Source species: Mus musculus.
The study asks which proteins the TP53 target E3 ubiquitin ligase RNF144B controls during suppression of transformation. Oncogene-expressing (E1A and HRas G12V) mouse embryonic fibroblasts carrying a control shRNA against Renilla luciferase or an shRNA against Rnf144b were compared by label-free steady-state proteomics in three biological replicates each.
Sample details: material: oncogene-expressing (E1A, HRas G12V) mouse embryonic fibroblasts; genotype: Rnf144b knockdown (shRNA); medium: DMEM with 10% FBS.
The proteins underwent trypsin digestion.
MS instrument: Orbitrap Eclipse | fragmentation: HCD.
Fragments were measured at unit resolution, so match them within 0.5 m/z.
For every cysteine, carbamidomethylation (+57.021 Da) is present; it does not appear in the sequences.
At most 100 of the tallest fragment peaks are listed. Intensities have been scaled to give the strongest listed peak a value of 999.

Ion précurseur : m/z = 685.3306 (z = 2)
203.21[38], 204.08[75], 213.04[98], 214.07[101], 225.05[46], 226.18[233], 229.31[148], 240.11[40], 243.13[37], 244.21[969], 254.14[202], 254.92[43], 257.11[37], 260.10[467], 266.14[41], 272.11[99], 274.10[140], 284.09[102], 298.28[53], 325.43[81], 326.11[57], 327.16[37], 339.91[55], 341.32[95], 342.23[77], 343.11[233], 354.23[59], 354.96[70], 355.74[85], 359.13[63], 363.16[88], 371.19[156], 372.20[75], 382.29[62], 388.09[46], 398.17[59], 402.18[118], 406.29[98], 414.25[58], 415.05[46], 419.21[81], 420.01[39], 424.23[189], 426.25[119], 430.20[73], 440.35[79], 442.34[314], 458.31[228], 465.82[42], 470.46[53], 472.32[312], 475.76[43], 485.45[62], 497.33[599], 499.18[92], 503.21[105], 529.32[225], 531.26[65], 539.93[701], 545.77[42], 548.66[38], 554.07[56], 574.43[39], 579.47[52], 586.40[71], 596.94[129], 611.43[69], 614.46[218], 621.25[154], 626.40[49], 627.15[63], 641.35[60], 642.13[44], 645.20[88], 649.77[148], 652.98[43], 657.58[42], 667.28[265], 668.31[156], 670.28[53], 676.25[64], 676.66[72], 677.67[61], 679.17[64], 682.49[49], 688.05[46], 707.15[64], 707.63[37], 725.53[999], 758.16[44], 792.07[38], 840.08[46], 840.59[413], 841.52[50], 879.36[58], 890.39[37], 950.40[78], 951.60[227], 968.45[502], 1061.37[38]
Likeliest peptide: AAMQQDPVASSHK
Est. probability: 0.99
Precursor error: +0.8 ppm
Intensity explained: 33%
Residues the ladder does not order: P7-V8, H12-K13
Ions assigned: y2 at 284.09; y3 at 371.19; y4 at 458.31; y5 at 529.32; y7 at 725.53; y7^2+ at 363.16; y8 at 840.59; y9 at 968.45; y11^2+ at 614.46; y12^2+ at 649.77; b3 at 274.10; b4 at 402.18; b6 at 645.20; y4-H2O at 440.35; y6-NH3 at 611.43; y10-H2O^2+ at 539.93